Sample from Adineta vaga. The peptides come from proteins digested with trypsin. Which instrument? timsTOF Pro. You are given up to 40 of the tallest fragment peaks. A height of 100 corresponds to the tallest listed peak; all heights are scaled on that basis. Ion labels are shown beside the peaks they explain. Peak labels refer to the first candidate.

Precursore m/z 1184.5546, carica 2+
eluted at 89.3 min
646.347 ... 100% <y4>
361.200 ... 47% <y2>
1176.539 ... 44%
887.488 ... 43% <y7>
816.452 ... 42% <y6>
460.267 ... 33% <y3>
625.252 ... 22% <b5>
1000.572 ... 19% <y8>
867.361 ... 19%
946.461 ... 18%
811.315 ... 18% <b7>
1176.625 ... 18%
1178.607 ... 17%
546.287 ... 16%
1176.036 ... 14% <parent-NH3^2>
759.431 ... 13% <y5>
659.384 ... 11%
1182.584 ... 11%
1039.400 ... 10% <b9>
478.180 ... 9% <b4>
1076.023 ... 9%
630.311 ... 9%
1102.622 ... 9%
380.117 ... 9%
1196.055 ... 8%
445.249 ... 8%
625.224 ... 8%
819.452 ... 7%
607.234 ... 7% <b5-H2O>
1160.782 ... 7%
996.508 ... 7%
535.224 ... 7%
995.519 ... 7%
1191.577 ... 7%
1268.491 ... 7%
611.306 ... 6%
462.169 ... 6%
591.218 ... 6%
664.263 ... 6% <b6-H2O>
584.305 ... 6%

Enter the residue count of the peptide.
Length: 20 residues.

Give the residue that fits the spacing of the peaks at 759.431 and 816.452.
Gap: 57.021 | Match: glycine (G) | Residue mass: 57.021

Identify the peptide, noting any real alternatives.
SMC(+57.02)VFGENNNNTIAGIWVWR
Confidence: 99%
Close rivals: none in contention

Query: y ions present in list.
y2, y3, y4, y5, y6, y7 and y8.